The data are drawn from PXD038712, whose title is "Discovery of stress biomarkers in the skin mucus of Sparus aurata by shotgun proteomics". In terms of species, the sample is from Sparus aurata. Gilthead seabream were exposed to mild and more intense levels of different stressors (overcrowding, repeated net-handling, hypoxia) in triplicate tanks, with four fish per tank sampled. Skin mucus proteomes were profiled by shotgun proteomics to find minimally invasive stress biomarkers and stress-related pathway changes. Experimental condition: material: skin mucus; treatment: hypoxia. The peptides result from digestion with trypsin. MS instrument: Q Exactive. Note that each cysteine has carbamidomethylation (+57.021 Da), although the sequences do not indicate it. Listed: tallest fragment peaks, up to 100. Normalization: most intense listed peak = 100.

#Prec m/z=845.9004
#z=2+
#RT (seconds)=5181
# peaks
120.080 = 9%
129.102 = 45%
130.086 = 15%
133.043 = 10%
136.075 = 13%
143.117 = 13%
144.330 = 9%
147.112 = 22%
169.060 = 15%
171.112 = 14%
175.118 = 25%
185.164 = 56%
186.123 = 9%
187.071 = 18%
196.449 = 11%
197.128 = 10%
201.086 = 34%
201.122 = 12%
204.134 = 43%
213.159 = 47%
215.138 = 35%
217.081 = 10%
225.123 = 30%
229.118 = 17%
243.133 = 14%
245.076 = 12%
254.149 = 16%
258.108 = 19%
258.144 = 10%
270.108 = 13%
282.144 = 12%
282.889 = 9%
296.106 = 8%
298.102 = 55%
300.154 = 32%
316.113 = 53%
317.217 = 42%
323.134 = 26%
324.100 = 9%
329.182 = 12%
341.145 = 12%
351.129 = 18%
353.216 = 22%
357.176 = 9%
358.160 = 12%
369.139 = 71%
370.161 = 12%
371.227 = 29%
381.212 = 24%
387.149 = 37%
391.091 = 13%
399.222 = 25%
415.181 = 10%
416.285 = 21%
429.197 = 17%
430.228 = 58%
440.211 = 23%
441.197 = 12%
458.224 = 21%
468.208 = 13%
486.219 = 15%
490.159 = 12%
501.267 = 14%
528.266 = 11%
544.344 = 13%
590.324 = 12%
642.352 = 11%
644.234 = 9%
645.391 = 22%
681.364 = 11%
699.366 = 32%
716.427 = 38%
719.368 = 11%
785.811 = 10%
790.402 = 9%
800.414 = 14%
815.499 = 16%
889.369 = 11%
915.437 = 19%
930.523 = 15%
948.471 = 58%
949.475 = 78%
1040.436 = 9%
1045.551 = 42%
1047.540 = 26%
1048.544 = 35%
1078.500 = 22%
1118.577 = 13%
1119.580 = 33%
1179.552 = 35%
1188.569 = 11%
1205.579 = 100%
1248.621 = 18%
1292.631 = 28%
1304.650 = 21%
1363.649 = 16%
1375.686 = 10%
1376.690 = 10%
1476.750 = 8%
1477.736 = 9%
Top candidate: EGEAVCDDVATQVLGK
Confidence: 99%
Mass error: -1.0 ppm
Bonds covered: 14 of 15
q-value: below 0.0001
Source protein: 5'-3' exoribonuclease 1 (XRN1, A0A671WIT7)
Taxon: Sparus aurata
Peaks accounted for:
129.10 y1-H2O
130.09 y1-NH3
133.04 Imm-C(cam)
147.11 y1
169.06 b2-H2O
186.12 y2-H2O
187.07 b2
204.13 y2
258.11 internal GEA
298.10 b3-H2O
316.11 b3
317.22 y3
329.18 internal TQV
357.18 internal GEAV
369.14 b4-H2O
387.15 b4
391.09 internal CDD
416.29 y4
458.22 a5
468.21 b5-H2O
486.22 b5
490.16 internal VCDD
544.34 y5
645.39 y6
716.43 y7
815.50 y8
930.52 y9
1045.55 y10
1205.58 y11
1304.65 y12
1375.69 y13
1376.69 y13+i
Probable second peptide in the scan: ELGVITYDTPTAPGEK (2+, m/z 845.93): b2 243.13, b3 300.15, b4 399.22, y4 430.23, y5 501.27, y7 699.37, y8 800.41, y9 915.44, y10 1078.50, y11 1179.55, y12 1292.63